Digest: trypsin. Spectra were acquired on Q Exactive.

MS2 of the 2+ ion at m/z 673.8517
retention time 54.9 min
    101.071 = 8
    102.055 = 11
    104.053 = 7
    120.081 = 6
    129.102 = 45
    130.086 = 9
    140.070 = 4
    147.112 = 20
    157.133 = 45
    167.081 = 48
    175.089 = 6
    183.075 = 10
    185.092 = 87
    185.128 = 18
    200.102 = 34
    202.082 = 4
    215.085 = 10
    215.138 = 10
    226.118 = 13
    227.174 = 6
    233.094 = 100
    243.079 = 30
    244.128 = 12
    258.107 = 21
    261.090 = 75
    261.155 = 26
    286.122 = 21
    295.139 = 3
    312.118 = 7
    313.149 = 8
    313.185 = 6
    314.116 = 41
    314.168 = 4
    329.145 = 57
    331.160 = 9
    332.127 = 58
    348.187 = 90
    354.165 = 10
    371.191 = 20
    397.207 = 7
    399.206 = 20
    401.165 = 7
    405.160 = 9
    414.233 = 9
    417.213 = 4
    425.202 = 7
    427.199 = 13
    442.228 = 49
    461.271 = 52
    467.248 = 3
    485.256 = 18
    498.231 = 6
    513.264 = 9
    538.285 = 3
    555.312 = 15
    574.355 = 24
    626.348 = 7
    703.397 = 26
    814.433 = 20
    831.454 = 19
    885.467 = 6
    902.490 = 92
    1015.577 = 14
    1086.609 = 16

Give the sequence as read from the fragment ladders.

The precursor sits at m/z 673.8517 with charge 2+, so the neutral mass is 1345.689 Da.

Take water plus a proton (19.018) as the start and read the y series from the C-terminus:
y1 147.112: +128.094 = K
y2 261.155: +114.043 = N
y3 348.187: +87.032 = S
y4 461.271: +113.084 = L/I
y5 574.355: +113.084 = L/I
y6 703.397: +129.042 = E
y7 831.454: +128.057 = Q
y8 902.490: +71.036 = A
y9 1015.577: +113.087 = L/I
y10 1086.609: +71.032 = A
From: last y ion; to: whole peptide (MH+); difference: 260.09 = possibly E + M (order not shown)

Starting from a proton (1.007), the b series reads from the N-terminus:
b2 261.090: +260.083 = possibly E + M (order not shown)
b3 332.127: +71.037 = A

These singly charged ions give only part of the sequence: <gap 260.083>ALAQELLSNK. Each L may be isoleucine.

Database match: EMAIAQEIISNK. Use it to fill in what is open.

260.083: EM, 260.083 by calculation
Whole peptide: calculated 1345.691 Da, measured 1345.689.

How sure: firm, 99%
Assignments: 101.071 immonium Q | 102.055 a1 | 104.053 immonium M | 129.102 y1-H2O | 130.086 y1-NH3 | 147.112 y1 | 157.133 int(AI-CO) | 185.128 int(AI) | 200.102 int(AQ) | 202.082 int(SN) | 227.174 int(II) | 233.094 a2 | 243.079 b2-H2O | 244.128 y2-NH3 | 258.107 int(QE) | 261.090 b2 | 261.155 y2 | 313.185 int(IAQ) | 314.116 b3-H2O | 329.145 int(AQE) | 331.160 y3-NH3 | 332.127 b3 | 348.187 y3 | 371.191 int(QEI) | 427.199 b4-H2O | 442.228 int(IAQE) | 461.271 y4 | 498.231 b5-H2O | 574.355 y5 | 703.397 y6 | 814.433 y7-NH3 | 831.454 y7 | 885.467 y8-NH3 | 902.490 y8 | 1015.577 y9 | 1086.609 y10